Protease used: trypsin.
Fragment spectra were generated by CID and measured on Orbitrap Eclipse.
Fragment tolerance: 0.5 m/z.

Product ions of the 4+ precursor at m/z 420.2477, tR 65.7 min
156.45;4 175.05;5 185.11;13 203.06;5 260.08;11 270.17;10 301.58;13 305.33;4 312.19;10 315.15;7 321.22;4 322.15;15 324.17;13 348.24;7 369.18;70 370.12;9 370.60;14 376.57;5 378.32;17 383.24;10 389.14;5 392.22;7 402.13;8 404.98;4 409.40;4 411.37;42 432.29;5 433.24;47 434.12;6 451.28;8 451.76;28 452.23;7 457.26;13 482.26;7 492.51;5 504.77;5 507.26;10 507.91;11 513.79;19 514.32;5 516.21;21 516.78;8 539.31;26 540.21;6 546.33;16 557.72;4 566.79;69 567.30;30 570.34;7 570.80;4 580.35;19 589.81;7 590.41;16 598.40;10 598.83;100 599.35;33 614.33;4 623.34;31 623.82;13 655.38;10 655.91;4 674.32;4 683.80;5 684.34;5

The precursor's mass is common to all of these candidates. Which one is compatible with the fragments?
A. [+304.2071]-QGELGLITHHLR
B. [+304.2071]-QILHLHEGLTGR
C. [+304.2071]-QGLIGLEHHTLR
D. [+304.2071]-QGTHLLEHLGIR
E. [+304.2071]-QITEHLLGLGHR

E, peptide [+304.2071]-QITEHLLGLGHR. Tally of matched b and y ions: 4 for A, 8 for B, 6 for C, 3 for D and 23 for E.

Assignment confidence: 99%
Annotation: 175.05 y1; 312.19 y2; 369.18 y3; 185.11 y3^2+; 482.26 y4; 539.31 y5; 270.17 y5^2+; 383.24 y7^2+; 451.76 y8^2+; 516.21 y9^2+; 566.79 y10^2+; 378.32 y10^3+; 623.34 y11^2+; 433.24 b1; 546.33 b2; 457.26 b5^2+; 513.79 b6^2+; 570.34 b7^2+; 598.83 b8^2+; 655.38 b9^2+; 370.12 y3 isotope; 434.12 b1 isotope; 540.21 y5 isotope